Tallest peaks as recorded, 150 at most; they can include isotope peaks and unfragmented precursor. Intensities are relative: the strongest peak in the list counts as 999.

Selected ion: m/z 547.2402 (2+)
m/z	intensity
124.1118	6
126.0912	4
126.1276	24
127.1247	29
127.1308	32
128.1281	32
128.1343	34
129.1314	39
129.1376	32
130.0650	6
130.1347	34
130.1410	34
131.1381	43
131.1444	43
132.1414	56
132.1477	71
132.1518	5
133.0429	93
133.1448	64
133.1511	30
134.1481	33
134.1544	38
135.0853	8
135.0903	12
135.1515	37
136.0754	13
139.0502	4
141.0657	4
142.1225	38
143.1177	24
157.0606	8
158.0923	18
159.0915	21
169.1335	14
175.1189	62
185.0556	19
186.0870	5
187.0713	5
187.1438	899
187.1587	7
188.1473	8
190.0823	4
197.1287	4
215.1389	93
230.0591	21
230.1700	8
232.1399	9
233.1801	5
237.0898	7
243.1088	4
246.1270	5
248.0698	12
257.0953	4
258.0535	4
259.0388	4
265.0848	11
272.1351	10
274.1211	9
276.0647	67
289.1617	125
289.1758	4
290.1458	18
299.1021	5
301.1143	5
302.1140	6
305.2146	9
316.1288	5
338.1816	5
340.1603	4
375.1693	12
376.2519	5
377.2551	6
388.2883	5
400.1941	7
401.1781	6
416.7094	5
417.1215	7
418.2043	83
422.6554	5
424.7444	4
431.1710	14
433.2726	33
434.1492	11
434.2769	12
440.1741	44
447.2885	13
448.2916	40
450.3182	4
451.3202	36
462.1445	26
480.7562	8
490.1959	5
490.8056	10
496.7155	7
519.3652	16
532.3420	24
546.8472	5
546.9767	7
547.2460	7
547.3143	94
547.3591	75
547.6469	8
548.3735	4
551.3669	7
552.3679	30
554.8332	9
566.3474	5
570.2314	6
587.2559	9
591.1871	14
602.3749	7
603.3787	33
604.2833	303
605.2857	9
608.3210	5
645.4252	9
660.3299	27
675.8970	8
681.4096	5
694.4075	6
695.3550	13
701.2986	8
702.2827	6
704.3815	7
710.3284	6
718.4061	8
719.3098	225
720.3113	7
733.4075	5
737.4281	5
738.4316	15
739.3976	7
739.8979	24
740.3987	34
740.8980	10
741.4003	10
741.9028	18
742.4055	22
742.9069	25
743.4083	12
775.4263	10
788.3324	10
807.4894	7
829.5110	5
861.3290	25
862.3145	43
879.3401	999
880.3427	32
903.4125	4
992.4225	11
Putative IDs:
* TIC[+57.0215]DWEGGR (99%)
Chemical formula: C45H68N14O16S
Explained intensity: 78%
Backbone bonds with an ion: 8 of 8
Organism: Mus musculus
Fragment assignments: reporter ion 126.1276, reporter ion 127.1247, reporter ion 127.1308, reporter ion 128.1281, reporter ion 128.1343, reporter ion 129.1314, reporter ion 129.1376, reporter ion 130.1347, reporter ion 130.1410, reporter ion 131.1381, reporter ion 131.1444, reporter ion 132.1414, reporter ion 132.1477, reporter ion 132.1518, Imm-C(cam) 133.0429, reporter ion 133.1448, reporter ion 133.1511, reporter ion 134.1481, reporter ion 134.1544, reporter ion 135.1515, y1-17 158.0923, Imm-W 159.0915, y1 175.1189, EG internal 187.0713, a2 187.1438, a2+i 188.1473, b2-18 197.1287, b2 215.1389, y2 232.1399, IC[+57.0215]-28 internal 246.1270, C[+57.0215]D-28 internal 248.0698, y3-17 272.1351, IC[+57.0215] internal 274.1211, C[+57.0215]D internal 276.0647, y3 289.1617, DW internal 302.1140, WE internal 316.1288, b3 375.1693, y4-18 400.1941, y4-17 401.1781, y4 418.2043, y7-18^2 431.1710, y7^2 440.1741, C[+57.0215]DW internal 462.1445, b4 490.1959, y8^2 496.7155, y5-17 587.2559, C[+57.0215]DWE internal 591.1871, y5 604.2833, y5+i 605.2857, y6-18 701.2986, y6-17 702.2827, y6 719.3098, y6+i 720.3113, y7-18 861.3290, y7-17 862.3145, y7 879.3401, y7+i 880.3427, y8 992.4225

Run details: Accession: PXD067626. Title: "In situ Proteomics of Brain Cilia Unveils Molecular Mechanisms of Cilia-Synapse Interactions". Sample organism: Mus musculus. Conditions of this sample: extract: streptavidin-enriched biotinylated proteins; fraction: fraction 3. Proteolytic enzyme: trypsin. Fragmented by HCD.